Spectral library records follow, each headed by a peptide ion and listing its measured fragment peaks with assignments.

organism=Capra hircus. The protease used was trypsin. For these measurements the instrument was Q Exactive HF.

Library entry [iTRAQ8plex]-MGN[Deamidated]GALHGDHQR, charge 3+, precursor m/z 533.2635
{110.071, 100} [immonium H]
{110.081, 8}
{147.109, 5}
{159.105, 5}
{171.422, 5}
{171.511, 7}
{171.557, 5}
{175.119, 21} [y1+]
{227.416, 8}
{227.440, 4}
{292.105, 7}
{310.114, 10} [int. HGD]
{375.177, 9} [y6++]
{408.254, 5} [a1+]
{433.568, 5}
{436.249, 13} [b1+]
{440.236, 35} [y3+]
{535.841, 4}
{575.238, 5}
{597.704, 4}
{608.175, 5}
{608.299, 13} [b3+]
{612.288, 29} [y5+]
{665.320, 25} [b4+]
{708.361, 11}
{736.363, 21} [b5+]
{749.348, 14} [y6+]
{849.455, 8} [b6+]
{1104.735, 5}
Confidence: 95%